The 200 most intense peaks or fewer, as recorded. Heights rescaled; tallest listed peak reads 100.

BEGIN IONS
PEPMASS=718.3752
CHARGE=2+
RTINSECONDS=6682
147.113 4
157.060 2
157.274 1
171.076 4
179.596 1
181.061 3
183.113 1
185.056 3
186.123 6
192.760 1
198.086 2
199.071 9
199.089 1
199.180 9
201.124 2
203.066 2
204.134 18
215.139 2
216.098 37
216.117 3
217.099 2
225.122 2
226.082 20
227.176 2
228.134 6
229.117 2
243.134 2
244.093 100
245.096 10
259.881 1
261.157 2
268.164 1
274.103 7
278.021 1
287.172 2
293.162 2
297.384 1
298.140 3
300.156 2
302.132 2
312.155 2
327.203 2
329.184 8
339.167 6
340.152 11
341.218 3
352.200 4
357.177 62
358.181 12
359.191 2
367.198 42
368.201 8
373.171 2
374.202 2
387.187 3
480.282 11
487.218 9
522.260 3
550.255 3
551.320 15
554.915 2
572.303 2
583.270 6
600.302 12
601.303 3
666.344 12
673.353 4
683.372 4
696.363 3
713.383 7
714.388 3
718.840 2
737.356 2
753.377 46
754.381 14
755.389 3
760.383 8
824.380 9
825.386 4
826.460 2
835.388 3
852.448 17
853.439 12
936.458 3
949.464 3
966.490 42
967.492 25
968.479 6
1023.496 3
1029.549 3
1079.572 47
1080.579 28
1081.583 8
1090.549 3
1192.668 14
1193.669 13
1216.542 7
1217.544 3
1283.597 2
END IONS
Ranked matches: {"NEILNVSDAIYGK": 0.99}
PTMs: none
Calculated mass: 1434.7355 Da
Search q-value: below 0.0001
Neutral mass: 1434.736 Da
Residues whose order the peaks leave open: N1-E2
Labelled peaks: 147.11 [y1] | 204.13 [y2] | 367.20 [y3] | 480.28 [y4] | 551.32 [y5] | 666.34 [y6] | 753.38 [y7] | 852.45 [y8] | 966.49 [y9] | 1079.57 [y10] | 1192.67 [y11] | 244.09 [b2] | 357.18 [b3] | 683.37 [b6] | 186.12 [y2-H2O] | 949.46 [y9-NH3] | 226.08 [b2-H2O] | 339.17 [b3-H2O] | 340.15 [b3-NH3] | 216.10 [a2] | 329.18 [a3] | 185.06 [internal-SD-H2O] | 199.18 [internal-IL-CO] | 203.07 [internal-SD] | 215.14 [internal-EI-CO] | 225.12 [internal-EI-H2O] | 227.18 [internal-IL] | 228.13 [internal-LN] | 243.13 [internal-EI] | 274.10 [internal-SDA] | 300.16 [internal-DAI] | 302.13 [internal-VSD] | 327.20 [internal-LNV] | 341.22 [internal-ILN] | 373.17 [internal-VSDA] | 387.19 [internal-SDAI] | 217.10 [a2 isotope] | 245.10 [b2 isotope] | 358.18 [b3 isotope] | 368.20 [y3 isotope] | 754.38 [y7 isotope] | 755.39 [y7 2nd isotope] | 967.49 [y9 isotope] | 1080.58 [y10 isotope] | 1081.58 [y10 2nd isotope] | 1193.67 [y11 isotope]

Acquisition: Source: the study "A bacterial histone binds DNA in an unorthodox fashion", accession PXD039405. Recorded for this sample: organism: Bdellovibrio bacteriovorus; material: cells; extract: whole cell extract; method: Q Exactive, HCD, 120 min gradient. Enzyme: trypsin. Method used for fragmentation: HCD.